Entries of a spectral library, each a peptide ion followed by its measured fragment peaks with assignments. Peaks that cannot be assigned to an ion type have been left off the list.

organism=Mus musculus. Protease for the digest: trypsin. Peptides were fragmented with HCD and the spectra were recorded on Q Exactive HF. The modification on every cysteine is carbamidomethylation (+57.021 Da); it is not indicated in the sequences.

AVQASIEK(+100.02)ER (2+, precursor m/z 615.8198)
101.0713 74 immonium Q
143.1178 100 a2+
171.1127 52 b2+
175.1188 40 y1+
299.1706 42 b3+
304.1606 13 y2+
370.2086 8 b4+
521.7631 32 y8-H2O++
532.2726 19 y3+
643.3058 11 y4-H2O+
661.3168 39 y4+
774.3995 20 y5+
861.4307 50 y6+
932.4672 49 y7+
1043.5015 8 y8-NH3+
1060.5251 18 y8+
Est. probability: 99%